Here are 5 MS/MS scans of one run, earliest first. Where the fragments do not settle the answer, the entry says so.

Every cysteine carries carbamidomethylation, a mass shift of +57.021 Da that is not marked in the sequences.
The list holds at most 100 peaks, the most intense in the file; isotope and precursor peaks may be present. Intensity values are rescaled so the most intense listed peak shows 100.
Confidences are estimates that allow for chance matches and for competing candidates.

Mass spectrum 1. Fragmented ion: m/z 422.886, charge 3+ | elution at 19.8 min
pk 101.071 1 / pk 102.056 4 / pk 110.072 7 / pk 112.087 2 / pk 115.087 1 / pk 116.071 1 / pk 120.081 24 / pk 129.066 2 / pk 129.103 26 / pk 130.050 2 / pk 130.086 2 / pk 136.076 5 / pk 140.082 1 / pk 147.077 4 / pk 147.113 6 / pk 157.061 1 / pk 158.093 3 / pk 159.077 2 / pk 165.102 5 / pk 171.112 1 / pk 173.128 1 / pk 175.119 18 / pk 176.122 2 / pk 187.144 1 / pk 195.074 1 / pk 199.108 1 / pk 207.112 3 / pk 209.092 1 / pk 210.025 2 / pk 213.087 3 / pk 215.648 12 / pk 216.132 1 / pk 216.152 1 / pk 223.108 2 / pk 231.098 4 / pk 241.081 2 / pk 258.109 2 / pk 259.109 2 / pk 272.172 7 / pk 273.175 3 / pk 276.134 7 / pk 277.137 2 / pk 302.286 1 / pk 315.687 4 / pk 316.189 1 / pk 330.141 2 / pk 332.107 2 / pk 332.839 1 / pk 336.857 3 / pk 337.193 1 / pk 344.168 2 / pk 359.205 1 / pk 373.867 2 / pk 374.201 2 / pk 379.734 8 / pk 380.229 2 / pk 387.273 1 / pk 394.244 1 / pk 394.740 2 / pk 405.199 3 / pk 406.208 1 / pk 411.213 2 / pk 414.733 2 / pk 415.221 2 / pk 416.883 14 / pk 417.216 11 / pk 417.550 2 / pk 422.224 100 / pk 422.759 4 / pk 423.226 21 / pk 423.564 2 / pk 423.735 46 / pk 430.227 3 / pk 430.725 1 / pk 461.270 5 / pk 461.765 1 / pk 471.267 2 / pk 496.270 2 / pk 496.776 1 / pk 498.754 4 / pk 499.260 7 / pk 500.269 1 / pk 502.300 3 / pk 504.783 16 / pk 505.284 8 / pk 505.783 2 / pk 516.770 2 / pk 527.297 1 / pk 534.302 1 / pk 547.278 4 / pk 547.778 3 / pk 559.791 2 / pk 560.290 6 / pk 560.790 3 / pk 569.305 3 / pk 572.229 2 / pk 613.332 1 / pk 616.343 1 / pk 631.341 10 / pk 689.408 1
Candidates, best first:
- EESYKAEVRR | secure
Precursor neutral mass: 1265.636 Da
Ions assigned: 102.056 = a1, 112.087 = imm R-17, 136.076 = imm Y, 158.093 = y1-17, 175.119 = y1, 176.122 = y1+i, 215.648 = y3^2, 216.152 = y3^2+i, 231.098 = a2, 241.081 = b2-18, 315.687 = y5^2, 316.189 = y5^2+i, 336.857 = y8^3, 337.193 = y8^3+i, 379.734 = y6^2, 416.883 = parent-18^3, 417.216 = parent-18^3+i, 417.550 = parent-18^3+2i, 461.270 = y7^2, 496.270 = y8-17^2, 496.776 = y8-17^2+i, 504.783 = y8^2, 505.284 = y8^2+i, 505.783 = y8^2+2i, 569.305 = y9^2

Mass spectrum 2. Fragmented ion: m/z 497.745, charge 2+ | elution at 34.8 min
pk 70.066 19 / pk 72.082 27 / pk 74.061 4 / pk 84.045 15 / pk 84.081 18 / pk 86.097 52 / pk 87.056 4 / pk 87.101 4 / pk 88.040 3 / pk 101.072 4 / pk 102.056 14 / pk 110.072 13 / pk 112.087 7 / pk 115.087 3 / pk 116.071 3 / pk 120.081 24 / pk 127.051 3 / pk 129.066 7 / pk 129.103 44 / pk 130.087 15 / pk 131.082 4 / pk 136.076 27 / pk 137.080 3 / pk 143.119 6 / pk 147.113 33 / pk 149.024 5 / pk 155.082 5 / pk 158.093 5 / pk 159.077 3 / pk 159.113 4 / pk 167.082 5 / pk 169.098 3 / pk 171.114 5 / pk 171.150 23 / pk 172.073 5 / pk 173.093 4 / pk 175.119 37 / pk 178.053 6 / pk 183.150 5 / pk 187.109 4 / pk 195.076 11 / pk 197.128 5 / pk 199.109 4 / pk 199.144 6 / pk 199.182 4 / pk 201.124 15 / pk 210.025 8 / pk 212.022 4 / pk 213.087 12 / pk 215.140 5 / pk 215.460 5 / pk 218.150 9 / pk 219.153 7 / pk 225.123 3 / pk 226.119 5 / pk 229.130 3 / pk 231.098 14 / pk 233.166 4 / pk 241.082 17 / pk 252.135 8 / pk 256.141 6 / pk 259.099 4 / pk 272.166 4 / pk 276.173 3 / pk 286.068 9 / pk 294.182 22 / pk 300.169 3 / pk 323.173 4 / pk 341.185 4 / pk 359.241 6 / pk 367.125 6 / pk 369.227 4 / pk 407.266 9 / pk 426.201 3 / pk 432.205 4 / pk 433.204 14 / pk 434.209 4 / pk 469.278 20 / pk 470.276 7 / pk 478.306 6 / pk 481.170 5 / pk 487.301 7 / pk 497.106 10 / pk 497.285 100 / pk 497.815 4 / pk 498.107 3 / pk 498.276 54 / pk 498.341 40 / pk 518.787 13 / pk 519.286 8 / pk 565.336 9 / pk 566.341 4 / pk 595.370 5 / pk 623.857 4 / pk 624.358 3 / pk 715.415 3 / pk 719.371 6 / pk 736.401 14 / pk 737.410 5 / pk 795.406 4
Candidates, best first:
- EEGNSALFK | probable
Precursor neutral mass: 993.475 Da
Ions assigned: 84.045 = imm E-18, 84.081 = imm K-17, 86.097 = imm L/I, 87.056 = imm N, 87.101 = imm L/I+i, 102.056 = a1, 120.081 = imm F, 129.103 = y1-18, 130.087 = y1-17, 147.113 = y1, 231.098 = a2, 241.082 = b2-18, 276.173 = y2-18, 294.182 = y2, 407.266 = y3, 478.306 = y4, 565.336 = y5, 566.341 = y5+i, 719.371 = y7-17, 736.401 = y7, 737.410 = y7+i

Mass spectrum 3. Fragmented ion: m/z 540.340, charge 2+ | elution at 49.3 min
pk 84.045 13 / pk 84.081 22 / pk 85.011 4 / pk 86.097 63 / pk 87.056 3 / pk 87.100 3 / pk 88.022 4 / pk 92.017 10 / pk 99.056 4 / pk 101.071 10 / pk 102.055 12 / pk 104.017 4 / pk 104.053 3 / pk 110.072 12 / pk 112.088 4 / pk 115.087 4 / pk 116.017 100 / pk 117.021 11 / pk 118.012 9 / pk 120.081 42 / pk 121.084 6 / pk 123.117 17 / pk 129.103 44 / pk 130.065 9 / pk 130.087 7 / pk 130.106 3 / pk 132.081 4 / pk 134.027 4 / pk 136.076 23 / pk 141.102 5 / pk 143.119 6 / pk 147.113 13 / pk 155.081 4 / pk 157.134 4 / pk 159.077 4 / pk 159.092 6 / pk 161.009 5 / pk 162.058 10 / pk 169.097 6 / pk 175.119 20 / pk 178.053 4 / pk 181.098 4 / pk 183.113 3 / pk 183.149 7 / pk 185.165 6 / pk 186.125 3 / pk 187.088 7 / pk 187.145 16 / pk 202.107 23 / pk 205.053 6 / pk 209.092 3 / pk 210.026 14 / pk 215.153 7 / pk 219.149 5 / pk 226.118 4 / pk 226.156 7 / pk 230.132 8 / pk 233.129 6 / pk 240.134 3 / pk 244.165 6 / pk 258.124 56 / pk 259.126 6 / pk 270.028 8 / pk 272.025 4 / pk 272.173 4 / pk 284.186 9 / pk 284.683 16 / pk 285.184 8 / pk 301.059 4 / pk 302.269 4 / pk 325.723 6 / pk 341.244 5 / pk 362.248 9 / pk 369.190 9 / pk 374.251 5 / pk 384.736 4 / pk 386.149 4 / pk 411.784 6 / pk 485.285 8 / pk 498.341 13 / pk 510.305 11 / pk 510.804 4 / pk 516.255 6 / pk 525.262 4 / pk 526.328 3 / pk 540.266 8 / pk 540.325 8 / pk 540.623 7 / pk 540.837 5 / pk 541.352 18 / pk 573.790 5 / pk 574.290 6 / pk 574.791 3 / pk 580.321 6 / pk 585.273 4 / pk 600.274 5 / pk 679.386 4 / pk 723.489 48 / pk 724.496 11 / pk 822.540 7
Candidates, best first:
- AWVPKPLLR | uncertain
Precursor neutral mass: 1078.665 Da
Ions assigned: 84.081 = imm K-17, 86.097 = imm L/I, 87.100 = imm L/I+i, 112.088 = imm R-17, 159.092 = imm W, 175.119 = y1, 230.132 = a2, 258.124 = b2, 259.126 = b2+i, 362.248 = y6^2, 411.784 = y7^2, 498.341 = y4, 723.489 = y6, 724.496 = y6+i

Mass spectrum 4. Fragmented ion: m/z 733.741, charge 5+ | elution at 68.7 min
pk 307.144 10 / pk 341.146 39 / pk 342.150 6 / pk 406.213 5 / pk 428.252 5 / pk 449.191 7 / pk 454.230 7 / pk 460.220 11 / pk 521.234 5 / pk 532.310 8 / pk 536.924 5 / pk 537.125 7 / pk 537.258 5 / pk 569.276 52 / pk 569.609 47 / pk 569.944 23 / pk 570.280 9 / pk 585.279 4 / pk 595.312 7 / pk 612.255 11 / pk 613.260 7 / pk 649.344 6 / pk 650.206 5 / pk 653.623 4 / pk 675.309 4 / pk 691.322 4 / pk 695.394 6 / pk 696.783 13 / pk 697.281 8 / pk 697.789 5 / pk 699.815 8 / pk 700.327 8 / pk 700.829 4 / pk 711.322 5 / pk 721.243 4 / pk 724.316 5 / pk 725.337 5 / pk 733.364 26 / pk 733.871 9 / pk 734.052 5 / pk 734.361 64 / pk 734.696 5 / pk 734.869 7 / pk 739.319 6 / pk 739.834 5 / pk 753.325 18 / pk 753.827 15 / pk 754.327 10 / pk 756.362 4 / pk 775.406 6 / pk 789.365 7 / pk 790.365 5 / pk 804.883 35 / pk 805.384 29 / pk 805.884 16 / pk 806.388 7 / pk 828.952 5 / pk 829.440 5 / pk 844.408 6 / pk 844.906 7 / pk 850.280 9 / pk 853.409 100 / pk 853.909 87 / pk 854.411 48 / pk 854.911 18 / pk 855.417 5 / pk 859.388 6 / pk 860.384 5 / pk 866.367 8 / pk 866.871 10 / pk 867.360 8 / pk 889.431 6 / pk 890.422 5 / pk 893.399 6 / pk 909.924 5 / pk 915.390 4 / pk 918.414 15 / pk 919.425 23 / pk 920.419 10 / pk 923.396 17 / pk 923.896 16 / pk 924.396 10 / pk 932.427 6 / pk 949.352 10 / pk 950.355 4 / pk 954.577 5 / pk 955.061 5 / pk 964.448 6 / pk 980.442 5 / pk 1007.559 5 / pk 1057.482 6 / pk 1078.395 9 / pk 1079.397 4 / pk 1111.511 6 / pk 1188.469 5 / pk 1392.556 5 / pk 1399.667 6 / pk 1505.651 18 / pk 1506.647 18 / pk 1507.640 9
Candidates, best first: no reliable match
Precursor neutral mass: 3663.669 Da

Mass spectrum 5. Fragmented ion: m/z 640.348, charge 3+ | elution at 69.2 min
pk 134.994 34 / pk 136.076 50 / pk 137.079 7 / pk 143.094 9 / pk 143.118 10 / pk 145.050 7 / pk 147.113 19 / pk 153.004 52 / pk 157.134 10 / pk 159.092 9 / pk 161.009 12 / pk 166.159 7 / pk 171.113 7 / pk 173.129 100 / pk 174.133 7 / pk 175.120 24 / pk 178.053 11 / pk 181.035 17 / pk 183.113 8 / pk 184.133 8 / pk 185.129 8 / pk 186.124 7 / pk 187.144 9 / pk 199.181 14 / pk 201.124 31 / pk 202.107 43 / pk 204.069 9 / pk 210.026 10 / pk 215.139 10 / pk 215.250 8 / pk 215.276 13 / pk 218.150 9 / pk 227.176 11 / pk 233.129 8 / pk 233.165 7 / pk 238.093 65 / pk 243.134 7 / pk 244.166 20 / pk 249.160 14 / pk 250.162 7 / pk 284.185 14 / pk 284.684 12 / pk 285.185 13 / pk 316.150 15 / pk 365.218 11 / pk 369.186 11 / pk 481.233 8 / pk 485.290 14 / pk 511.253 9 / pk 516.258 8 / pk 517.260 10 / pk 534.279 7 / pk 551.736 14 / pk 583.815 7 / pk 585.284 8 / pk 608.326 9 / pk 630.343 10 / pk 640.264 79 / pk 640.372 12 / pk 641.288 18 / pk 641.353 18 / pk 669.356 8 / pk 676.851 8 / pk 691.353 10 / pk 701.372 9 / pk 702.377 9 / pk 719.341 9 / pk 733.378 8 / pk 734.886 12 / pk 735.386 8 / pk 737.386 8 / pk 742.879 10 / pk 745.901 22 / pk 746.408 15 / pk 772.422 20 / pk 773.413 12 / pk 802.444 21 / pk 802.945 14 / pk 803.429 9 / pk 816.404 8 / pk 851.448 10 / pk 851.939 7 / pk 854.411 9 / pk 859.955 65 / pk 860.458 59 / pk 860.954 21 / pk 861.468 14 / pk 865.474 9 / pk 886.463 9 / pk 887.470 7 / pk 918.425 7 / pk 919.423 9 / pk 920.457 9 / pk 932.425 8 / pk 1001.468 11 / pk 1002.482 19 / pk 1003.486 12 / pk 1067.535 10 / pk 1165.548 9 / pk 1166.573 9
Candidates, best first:
- SLDIEQIRNLEKDFAK | favoured
Precursor neutral mass: 1918.022 Da
Ions assigned: 147.113 = y1, 173.129 = a2, 174.133 = a2+i, 183.113 = y3^2, 201.124 = b2, 218.150 = y2, 316.150 = b3, 365.218 = y3, 737.386 = y6, 745.901 = y12^2, 746.408 = y12^2+i, 802.444 = y13^2, 802.945 = y13^2+i, 851.448 = b14^2, 859.955 = y14^2, 860.458 = y14^2+i, 860.954 = y14^2+2i

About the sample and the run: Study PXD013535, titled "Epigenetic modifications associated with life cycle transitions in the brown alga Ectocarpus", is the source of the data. Organism(s): Ectocarpus siliculosus. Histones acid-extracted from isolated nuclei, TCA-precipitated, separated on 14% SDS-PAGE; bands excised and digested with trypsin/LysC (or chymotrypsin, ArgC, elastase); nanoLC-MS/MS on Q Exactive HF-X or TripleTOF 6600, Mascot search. Conditions of this sample: strain: Ec32; material: histones from isolated nuclei; extract: acid-extracted histones, SDS-PAGE gel band, protease digest. The proteins had been digested by trypsin. MS2 spectra: HCD, acquired on Q Exactive HF-X.